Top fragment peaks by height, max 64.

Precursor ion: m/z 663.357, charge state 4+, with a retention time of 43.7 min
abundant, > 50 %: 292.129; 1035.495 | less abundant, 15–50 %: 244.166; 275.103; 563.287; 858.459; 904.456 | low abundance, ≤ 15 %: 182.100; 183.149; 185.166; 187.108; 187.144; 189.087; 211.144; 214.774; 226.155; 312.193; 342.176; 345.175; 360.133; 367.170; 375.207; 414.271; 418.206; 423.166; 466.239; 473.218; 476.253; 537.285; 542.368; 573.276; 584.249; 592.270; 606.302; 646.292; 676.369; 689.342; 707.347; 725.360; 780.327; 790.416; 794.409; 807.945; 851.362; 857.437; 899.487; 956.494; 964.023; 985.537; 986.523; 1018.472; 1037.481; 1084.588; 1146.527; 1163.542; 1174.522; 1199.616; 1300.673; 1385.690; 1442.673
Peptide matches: unidentified
Precursor neutral mass: 2649.399 Da
Seems to contain ions of: YQMNNISTMPK/2 at m/z 663.81, with 244.166 is y2 | 292.129 is b2 | 375.207 is y3 | 476.253 is y4 | 563.287 is y5 | 676.369 is y6 | 790.416 is y7 | 904.456 is y8 | 1035.495 is y9

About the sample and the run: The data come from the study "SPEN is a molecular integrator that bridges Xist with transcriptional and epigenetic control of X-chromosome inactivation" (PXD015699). The sample was prepared from Mus musculus. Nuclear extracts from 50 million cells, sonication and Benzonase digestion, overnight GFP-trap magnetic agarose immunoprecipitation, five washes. Recorded for this sample: material: nuclear extract; extract: GFP-trap immunoprecipitate. Peptides were produced with trypsin as the protease. MS2 spectra: HCD, acquired on Q Exactive HF-X.